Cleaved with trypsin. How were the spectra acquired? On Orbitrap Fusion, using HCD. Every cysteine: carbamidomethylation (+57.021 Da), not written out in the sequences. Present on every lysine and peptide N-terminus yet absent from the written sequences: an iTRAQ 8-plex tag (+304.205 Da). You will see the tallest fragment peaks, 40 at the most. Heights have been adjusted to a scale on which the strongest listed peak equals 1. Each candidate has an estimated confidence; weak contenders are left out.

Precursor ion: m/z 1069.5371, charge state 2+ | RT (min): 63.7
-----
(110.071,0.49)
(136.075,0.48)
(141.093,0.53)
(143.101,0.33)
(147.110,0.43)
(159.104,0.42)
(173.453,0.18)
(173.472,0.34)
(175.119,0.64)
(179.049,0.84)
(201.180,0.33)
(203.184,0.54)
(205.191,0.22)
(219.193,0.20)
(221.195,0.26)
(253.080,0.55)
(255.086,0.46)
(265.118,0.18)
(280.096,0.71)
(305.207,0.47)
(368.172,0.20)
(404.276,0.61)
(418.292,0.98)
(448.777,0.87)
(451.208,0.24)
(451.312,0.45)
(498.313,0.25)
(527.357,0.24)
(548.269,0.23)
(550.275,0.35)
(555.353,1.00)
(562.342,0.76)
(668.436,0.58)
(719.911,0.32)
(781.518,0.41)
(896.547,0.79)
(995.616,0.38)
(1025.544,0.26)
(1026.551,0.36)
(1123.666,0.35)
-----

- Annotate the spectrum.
  - y1, 179.05
- y2, 280.10
- b1, 418.29
- b2, 555.35
- b3, 668.44
- b4, 781.52
- b5, 896.55
- b6, 995.62
- b7, 1123.67
- b10(2+), 719.91
- a2, 527.36
- YT internal, 265.12
- Imm-H, 110.07
- Imm-Y, 136.08

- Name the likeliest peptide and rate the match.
  LHIIDVQLSDAGEYTC (very strong)